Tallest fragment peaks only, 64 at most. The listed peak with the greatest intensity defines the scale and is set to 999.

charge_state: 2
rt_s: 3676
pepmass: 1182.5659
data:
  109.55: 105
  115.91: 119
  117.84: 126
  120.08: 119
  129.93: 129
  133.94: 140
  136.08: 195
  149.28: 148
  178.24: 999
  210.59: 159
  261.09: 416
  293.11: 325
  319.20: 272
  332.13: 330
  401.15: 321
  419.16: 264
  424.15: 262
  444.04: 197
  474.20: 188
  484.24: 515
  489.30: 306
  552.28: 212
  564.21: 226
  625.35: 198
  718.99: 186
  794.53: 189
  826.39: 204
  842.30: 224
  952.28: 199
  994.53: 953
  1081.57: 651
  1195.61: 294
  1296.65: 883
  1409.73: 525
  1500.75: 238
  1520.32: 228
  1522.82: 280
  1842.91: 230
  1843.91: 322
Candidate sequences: {"MEASMYEILTNSPFFNGLTAK": "99%"}
Intensity explained: 56%; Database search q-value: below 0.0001; Neutral mass: 2363.117 Da; Residues whose order the peaks leave open: M1-E2, M5-E7, P13-N16, G17-L18, T19-K21
Labelled peaks: Imm-F at 120.08; Imm-Y at 136.08; b2 at 261.09; int(YE) at 293.11; y3 at 319.20; b3 at 332.13; b4-H2O at 401.15; b4 at 419.16; int(MYE) at 424.15; y5 at 489.30; b7 at 842.30; y9 at 994.53; y10 at 1081.57; y11 at 1195.61; y12 at 1296.65; y13 at 1409.73; y14 at 1522.82

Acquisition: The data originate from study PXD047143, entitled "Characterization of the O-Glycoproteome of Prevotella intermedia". Species: Prevotella intermedia ATCC 25611 = DSM 20706. The peptides come from proteins digested with trypsin. Source instrument: Orbitrap Fusion Lumos.